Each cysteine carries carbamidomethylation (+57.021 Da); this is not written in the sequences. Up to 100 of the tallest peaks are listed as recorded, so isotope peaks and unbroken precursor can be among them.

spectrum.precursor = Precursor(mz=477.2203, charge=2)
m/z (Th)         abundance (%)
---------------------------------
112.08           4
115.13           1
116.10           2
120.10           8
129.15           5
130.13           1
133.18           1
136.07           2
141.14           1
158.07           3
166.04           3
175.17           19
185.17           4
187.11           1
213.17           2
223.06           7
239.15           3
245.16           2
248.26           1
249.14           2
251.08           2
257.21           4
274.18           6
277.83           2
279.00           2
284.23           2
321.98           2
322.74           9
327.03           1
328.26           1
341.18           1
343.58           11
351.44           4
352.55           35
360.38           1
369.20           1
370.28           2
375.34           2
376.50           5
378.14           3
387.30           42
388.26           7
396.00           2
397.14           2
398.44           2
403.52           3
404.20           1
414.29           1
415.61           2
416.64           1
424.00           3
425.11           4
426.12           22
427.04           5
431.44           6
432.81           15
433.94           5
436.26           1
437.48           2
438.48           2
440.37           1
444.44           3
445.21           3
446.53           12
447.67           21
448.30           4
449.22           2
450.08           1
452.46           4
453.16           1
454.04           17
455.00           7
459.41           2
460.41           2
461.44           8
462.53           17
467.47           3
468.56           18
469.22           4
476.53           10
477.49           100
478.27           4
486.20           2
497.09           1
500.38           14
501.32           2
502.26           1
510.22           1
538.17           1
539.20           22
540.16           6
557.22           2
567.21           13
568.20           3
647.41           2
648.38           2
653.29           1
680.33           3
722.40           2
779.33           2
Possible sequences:
* SWLGGMM[Oxidation]R: 0.75
* SWLGGM[Oxidation]MR: 0.20
Measured neutral mass: 952.426 Da
Identified fragments (first sequence): {"175.17": "y1", "453.16": "y3", "510.22": "y4", "567.21": "y5", "680.33": "y6", "274.18": "b2", "387.30": "b3", "779.33": "b7", "436.26": "y3-NH3", "369.20": "b3-H2O", "468.56": "prec-H2O++", "388.26": "b3 iso1", "568.20": "y5 iso1"}

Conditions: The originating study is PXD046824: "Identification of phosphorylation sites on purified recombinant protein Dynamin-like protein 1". The sample analysed here came from Homo sapiens. Sample conditions: material: purified recombinant Drp1 protein; extract: in-gel trypsin digest. The data come from Orbitrap Fusion. Fragment m/z values are accurate only to about 0.5.